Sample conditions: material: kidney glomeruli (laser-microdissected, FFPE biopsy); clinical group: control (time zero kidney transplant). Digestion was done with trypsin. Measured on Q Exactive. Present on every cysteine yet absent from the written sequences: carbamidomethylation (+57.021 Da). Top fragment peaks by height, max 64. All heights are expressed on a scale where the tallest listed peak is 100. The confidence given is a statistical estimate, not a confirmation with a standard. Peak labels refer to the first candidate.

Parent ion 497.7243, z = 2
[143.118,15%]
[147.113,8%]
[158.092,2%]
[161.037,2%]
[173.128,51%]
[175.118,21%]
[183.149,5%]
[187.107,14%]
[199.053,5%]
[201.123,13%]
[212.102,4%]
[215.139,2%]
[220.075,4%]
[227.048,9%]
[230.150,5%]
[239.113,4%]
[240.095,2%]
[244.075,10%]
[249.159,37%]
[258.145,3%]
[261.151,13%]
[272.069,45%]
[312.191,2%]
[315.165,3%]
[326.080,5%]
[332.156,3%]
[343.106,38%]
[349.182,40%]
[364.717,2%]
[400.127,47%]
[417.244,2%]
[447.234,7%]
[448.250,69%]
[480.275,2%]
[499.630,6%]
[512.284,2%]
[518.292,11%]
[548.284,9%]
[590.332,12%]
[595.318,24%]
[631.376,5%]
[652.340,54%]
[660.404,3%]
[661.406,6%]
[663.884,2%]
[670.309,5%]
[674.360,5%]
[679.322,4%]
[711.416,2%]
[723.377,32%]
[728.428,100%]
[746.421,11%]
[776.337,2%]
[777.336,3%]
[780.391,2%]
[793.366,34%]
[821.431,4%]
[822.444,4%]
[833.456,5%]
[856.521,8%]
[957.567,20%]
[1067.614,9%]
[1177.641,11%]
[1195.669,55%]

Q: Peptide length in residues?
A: 9 residues.

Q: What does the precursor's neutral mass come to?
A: Result 993.434 Da; calc: (m/z − 1.00728) × 2.

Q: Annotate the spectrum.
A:
175.12 y1
349.18 y3
448.25 y4
595.32 y5
652.34 y6
723.38 y7
272.07 b2
343.11 b3
400.13 b4
158.09 y1-NH3
332.16 y3-NH3
326.08 b3-NH3
244.08 a2
187.11 int(VS)
240.10 int(Q(-17.03)AG)

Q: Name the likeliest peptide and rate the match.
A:
- CQ(-17.03)AGFVSSR: 0.90

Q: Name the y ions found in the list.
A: y1, y3, y4, y5, y6 and y7.

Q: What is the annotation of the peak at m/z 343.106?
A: m/z 343.106 is assigned as b3, that is, the first 3 residues (CQA), charge 1+.